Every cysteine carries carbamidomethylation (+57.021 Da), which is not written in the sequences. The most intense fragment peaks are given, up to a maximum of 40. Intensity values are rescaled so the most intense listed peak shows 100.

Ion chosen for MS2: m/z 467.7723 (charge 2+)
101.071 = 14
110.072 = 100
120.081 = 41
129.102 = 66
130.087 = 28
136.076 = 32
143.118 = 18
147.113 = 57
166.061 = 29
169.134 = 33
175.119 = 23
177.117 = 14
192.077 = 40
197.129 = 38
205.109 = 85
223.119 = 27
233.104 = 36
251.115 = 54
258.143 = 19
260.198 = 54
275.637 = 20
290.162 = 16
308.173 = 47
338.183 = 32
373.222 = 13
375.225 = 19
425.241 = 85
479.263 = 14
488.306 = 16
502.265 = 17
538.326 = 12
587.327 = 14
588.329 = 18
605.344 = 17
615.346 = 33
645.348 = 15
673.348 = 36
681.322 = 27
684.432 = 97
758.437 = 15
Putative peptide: [Acetyl]-AHPVLDLK
Match confidence: fairly confident
Lower-ranked matches: none close
Modifications: acetylation on the N-terminus
Calculated monoisotopic mass: 933.5284 Da
Mass error: +1.8 ppm
Backbone bonds with an ion: 5 of 7
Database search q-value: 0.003
Neutral mass: 933.530 Da
Order not shown by the fragments: A1-H2, P3-V4
Peaks accounted for:
y1: 147.113
y2: 260.198
y3: 375.225
y4: 488.306
y6: 684.432
b2: 251.115
y1-H2O: 129.102
y1-NH3: 130.087
b2-H2O: 233.104
a2: 223.119
internal PVLD: 425.241
internal PVLDL: 538.326
Imm-H: 110.072

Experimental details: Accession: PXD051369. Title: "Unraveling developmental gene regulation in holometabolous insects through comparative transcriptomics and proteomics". The sample under study is from Bombyx mori. Sample details: material: whole animal; time: pupa, day 3 post-pupation; stage: pupa. The sample was digested using trypsin. Fragmentation: HCD; instrument: Orbitrap Exploris 480.